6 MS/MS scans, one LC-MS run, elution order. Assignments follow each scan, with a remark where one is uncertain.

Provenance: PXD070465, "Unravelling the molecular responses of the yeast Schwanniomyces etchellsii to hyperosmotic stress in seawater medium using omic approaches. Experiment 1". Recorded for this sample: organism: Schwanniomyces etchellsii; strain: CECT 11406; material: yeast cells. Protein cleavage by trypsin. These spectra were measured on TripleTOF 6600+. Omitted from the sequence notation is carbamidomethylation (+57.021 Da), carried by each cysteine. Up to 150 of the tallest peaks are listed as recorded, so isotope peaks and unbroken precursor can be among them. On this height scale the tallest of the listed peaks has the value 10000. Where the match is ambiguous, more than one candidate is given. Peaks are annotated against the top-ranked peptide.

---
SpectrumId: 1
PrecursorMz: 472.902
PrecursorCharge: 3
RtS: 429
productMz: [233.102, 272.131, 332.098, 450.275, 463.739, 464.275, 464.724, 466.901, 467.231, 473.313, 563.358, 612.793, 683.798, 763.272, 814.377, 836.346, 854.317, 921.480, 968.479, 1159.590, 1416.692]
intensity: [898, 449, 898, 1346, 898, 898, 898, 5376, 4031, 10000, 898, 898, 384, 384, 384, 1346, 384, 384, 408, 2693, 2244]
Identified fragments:
450.275 → y3+
563.358 → y4+
921.480 → y7+
1159.590 → y9+
854.317 → b7+
612.793 → b10-H2O++
466.901 → precursor-H2O+++
467.231 → precursor-H2O+++ M+1
Leading candidate: EQTHDENIKFR
Match probability: 0.90
Measured neutral mass: 1415.684 Da

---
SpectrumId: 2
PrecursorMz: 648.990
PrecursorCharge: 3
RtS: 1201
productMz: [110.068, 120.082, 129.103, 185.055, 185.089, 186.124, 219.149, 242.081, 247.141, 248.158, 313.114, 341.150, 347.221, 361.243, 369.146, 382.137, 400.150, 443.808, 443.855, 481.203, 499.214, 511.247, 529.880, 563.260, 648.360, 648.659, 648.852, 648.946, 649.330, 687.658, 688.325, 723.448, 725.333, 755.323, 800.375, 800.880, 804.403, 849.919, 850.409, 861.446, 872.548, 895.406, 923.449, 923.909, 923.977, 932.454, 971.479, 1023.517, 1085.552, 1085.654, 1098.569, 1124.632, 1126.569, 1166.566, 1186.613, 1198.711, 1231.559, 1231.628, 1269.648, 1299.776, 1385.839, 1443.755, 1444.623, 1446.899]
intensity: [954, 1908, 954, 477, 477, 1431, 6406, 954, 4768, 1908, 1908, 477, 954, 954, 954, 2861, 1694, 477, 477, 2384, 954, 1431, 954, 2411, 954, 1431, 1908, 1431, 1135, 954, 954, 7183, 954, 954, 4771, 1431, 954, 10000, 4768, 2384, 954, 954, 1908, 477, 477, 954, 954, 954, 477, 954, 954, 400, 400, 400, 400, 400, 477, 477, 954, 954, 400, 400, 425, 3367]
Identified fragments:
563.260 → y4+
804.403 → y6+
1231.628 → y10+
800.375 → y14++
849.919 → y15++
923.449 → y16++
247.141 → b2+
1085.552 → y9-H2O+
219.149 → a2+
120.082 → immonium F
800.880 → y14++ M+1
Leading candidate: VFVGSSHQELGQLVCER
Match probability: 0.90
Measured neutral mass: 1943.948 Da

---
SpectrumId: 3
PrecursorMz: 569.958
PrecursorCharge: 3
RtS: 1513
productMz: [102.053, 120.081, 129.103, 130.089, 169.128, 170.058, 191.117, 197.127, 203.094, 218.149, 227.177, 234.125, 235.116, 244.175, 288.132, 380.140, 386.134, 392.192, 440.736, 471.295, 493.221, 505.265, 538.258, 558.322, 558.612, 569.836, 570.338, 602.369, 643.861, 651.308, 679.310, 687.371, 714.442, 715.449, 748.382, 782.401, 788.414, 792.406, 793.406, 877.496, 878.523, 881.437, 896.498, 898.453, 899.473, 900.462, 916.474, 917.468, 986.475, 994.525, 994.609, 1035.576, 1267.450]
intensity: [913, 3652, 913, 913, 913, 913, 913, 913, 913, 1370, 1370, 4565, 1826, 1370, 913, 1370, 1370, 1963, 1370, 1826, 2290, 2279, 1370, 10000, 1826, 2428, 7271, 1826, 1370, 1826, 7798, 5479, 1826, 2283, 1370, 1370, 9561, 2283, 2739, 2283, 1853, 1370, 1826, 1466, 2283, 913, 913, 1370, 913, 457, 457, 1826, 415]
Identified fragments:
218.149 → y2+
471.295 → y5+
558.322 → y6+
687.371 → y7+
788.414 → y8+
916.474 → y9+
288.132 → b2+
679.310 → b5+
792.406 → b6+
129.103 → y1-H2O+
898.453 → y9-H2O+
505.265 → int. DYLL
Leading candidate: WTDYLLQTESGPVAK
Match probability: 0.99
Measured neutral mass: 1706.852 Da

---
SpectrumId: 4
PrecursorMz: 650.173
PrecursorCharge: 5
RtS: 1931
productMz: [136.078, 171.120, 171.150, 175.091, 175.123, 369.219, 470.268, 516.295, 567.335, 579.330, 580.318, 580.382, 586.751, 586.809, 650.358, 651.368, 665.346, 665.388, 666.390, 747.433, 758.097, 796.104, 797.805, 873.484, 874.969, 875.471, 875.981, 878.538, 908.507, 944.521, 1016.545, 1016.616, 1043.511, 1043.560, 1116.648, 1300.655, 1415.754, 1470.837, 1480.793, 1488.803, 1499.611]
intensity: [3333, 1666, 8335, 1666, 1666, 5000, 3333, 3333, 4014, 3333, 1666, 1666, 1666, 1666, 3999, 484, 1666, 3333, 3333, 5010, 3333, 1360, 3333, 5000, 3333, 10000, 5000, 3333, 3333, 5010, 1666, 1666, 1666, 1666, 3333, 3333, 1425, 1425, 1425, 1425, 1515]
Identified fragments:
175.123 → y1+
873.484 → y8+
944.521 → y9+
1043.560 → y20++
470.268 → b5+
666.390 → b7+
1116.648 → b22++
747.433 → b8-H2O+
1488.803 → b15-NH3+
369.219 → int. ATPV
Leading candidate: TATPVPVVVIALQDTKTPTSLVAASASVKEPR
Match probability: 0.60
Measured neutral mass: 3245.829 Da

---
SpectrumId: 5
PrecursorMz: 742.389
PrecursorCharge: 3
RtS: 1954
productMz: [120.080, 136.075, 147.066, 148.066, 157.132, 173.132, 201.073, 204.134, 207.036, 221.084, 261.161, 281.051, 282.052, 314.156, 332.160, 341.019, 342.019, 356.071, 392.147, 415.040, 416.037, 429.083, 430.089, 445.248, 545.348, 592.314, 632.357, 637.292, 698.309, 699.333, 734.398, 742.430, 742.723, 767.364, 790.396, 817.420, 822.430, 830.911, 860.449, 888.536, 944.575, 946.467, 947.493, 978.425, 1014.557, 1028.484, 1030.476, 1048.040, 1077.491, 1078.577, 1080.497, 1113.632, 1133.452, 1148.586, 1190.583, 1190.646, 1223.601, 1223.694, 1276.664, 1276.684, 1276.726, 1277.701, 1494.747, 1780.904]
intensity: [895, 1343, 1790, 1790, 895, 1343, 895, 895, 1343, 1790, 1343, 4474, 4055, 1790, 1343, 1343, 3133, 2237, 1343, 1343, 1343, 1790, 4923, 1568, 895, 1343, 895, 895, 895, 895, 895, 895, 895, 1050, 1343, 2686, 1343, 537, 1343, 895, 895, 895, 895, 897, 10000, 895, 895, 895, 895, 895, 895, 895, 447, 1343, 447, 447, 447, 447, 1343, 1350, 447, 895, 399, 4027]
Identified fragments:
545.348 → y4+
1014.557 → y9+
1113.632 → y10+
1276.684 → y11+
817.420 → y14++
1780.904 → y15+
947.493 → y16++
332.160 → b3+
445.248 → b4+
592.314 → b5+
314.156 → b3-H2O+
120.080 → immonium F
136.075 → immonium Y
Leading candidate: MSILFEDIYVPGSEVKELR
Match probability: 0.90
Measured neutral mass: 2224.145 Da

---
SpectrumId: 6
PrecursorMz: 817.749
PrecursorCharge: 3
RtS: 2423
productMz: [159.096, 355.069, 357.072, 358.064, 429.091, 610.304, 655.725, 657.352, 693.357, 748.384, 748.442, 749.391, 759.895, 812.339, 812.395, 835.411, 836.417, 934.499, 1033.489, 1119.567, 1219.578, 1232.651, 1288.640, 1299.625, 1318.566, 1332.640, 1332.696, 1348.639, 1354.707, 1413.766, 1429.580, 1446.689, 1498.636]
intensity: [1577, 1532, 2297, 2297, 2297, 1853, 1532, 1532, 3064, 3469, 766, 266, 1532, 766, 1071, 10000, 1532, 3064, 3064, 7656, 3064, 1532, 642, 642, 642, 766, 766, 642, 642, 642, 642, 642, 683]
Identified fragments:
748.384 → y6+
835.411 → y7+
934.499 → y8+
1119.567 → y10+
1232.651 → y11+
1219.578 → b9+
610.304 → b9++
1332.696 → b10+
1446.689 → b11+
749.391 → y6+ M+1
836.417 → y7+ M+1
Leading candidate: FRFELPENWINAVSPITMMR
Match probability: 0.90
Measured neutral mass: 2450.225 Da